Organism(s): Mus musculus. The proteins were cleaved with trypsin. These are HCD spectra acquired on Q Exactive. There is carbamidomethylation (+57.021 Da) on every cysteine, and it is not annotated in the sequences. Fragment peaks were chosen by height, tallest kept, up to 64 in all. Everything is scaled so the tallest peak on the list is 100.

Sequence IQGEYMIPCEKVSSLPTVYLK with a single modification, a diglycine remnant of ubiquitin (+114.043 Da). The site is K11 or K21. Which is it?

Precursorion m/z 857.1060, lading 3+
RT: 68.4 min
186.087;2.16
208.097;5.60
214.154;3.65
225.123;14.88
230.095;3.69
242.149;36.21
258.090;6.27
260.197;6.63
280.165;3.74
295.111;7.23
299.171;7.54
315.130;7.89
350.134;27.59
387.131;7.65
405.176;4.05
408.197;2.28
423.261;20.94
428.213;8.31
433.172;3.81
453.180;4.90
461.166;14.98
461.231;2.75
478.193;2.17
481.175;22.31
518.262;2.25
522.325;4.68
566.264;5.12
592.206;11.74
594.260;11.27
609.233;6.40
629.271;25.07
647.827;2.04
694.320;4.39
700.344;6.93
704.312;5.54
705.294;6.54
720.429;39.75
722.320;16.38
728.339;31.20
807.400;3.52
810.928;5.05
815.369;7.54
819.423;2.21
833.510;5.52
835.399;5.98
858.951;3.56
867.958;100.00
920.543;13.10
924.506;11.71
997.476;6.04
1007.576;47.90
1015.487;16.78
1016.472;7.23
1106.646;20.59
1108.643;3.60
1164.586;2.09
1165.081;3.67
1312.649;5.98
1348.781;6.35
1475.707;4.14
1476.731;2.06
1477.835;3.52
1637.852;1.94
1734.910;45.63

Site assignment: K11 (IQGEYMIPCEK[GG]VSSLPTVYLK). Judged by y3 at 423.261, y6 at 720.429 and y9 at 1007.576, the fit is to K11 and not to K21.

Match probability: 99%
Annotation:
260.197,y2
423.261,y3
522.325,y4
720.429,y6
833.510,y7
920.543,y8
1007.576,y9
1106.646,y10
1348.781,y11
1477.835,y12
1637.852,y13
819.423,y13^2+
1734.910,y14
867.958,y14^2+
924.506,y15^2+
1164.586,y19^2+
242.149,b2
299.171,b3
428.213,b4
722.320,b6
835.399,b7
858.951,y14-H2O^2+
225.123,b2-NH3
704.312,b6-H2O
705.294,b6-NH3
1015.487,b17-H2O^2+
214.154,a2
694.320,a6
807.400,a7
186.087,internal QG
230.095,internal PC-CO
258.090,internal PC
295.111,internal YM
315.130,internal QGE
350.134,internal GEY
387.131,internal PCE
408.197,internal YMI
478.193,internal QGEY
481.175,internal GEYM
629.271,internal PCEK[GG]
728.339,internal PCEK[GG]V
815.369,internal PCEK[GG]VS
1165.081,y19^2+ isotope